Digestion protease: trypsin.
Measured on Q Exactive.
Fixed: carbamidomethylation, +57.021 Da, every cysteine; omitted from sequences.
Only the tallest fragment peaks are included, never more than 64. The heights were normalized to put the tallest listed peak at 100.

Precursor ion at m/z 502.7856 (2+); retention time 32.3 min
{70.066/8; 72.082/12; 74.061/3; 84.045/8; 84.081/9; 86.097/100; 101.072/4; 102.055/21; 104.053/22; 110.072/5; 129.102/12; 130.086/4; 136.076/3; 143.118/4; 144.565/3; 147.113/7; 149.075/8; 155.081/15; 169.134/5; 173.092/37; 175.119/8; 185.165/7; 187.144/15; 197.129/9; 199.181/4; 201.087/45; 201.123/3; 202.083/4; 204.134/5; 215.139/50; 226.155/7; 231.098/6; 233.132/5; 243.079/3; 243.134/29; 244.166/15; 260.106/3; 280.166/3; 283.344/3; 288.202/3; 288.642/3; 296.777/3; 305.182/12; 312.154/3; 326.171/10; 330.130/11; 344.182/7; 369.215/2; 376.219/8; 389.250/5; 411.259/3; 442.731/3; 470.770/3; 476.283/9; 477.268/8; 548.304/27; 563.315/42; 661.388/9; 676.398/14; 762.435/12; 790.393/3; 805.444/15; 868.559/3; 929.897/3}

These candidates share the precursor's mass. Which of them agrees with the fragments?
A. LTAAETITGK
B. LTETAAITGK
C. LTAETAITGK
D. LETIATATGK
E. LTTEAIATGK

LETIATATGK, listed as D. Matching b and y ions: 4 for A, 6 for B, 4 for C, 10 for D and 5 for E.

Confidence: firm
Fragment ions: 74.061 = imm(T), 84.045 = imm(E-H2O), 84.081 = imm(K-NH3), 86.097 = imm(L/I), 102.055 = imm(E), 129.102 = y1-H2O, 130.086 = y1-NH3, 147.113 = y1, 204.134 = y2, 215.139 = a2, 243.134 = b2, 305.182 = y3, 326.171 = b3-H2O, 344.182 = b3, 376.219 = y4, 477.268 = y5, 548.304 = y6, 661.388 = y7, 762.435 = y8